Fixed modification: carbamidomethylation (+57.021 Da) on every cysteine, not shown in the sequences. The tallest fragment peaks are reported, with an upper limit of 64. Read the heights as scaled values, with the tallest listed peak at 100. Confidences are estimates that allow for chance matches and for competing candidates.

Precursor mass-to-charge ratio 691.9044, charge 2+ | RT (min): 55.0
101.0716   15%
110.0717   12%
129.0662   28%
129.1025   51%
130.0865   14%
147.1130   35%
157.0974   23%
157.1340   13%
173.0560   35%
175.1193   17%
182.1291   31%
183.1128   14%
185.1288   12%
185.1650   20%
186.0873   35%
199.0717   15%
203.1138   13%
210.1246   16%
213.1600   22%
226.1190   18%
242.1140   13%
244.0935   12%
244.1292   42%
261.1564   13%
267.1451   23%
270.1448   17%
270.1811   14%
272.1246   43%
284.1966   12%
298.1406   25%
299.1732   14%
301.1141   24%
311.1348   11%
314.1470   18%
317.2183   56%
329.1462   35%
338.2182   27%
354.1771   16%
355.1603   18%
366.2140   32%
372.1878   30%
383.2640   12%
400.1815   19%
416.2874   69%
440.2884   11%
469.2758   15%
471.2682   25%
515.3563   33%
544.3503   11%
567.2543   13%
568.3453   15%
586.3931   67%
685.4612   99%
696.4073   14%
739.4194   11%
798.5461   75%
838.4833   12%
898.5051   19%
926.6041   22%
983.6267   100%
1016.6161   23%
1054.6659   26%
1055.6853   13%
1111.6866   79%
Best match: DGVGAGQIVAVVGLK, 0.99
Monoisotopic mass: 1381.7929 Da; Precursor mass error: +1.0 ppm; Explained intensity: 68%; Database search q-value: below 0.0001; From protein: Elongation factor G (fusA, Q0RRS4); Position in protein: 370-384; Taxon: Frankia alni; Measured neutral mass: 1381.794 Da
Annotated peaks:
101.0716  Q immonium
129.0662  GA internal
129.1025  y1-18
130.0865  y1-17
147.1130  y1
157.0974  GV internal
173.0560  b2
185.1650  IV-28 internal
186.0873  GQ internal
213.1600  IV internal
244.1292  a3
270.1811  VAV internal
272.1246  b3
284.1966  IVA internal
299.1732  GQI internal
311.1348  b4-18
314.1470  GAGQ internal
317.2183  y3
329.1462  b4
372.1878  a5
383.2640  IVAV internal
400.1815  b5
416.2874  y4
515.3563  y5
567.2543  b7-18
586.3931  y6
685.4612  y7
798.5461  y8
926.6041  y9
983.6267  y10
1054.6659  y11
1111.6866  y12

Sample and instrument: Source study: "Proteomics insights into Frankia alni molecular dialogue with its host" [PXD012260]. The sample was taken from Frankia alni ACN14a. Sample conditions: strain: ACN14a. Proteins were proteolysed with trypsin. Data were collected on Q Exactive.